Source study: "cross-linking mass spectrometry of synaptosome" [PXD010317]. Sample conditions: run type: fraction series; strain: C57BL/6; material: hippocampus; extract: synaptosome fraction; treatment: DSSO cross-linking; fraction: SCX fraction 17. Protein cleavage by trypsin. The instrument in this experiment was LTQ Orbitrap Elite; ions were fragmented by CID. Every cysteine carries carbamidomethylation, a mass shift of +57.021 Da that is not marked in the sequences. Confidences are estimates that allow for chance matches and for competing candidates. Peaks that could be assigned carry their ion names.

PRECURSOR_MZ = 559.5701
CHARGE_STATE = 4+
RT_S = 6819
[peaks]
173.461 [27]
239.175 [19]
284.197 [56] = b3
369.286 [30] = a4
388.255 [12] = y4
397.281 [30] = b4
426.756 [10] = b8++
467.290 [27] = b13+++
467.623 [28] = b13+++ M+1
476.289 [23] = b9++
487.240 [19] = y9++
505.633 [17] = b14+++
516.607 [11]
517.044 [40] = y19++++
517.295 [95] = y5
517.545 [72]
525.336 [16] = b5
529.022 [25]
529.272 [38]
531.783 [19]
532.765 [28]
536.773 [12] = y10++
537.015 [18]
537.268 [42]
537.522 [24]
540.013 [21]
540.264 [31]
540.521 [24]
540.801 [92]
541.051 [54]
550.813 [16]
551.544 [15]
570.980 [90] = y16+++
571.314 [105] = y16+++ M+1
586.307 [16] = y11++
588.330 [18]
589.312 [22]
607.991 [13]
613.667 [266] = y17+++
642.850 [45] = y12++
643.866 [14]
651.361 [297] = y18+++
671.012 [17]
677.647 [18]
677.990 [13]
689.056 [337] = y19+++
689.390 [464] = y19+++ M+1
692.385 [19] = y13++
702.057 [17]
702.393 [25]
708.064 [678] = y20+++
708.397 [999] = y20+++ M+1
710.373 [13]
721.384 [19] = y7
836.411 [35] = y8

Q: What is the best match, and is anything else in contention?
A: IGLIQGNRVLVVHDGFEGLAK (confidence 99%)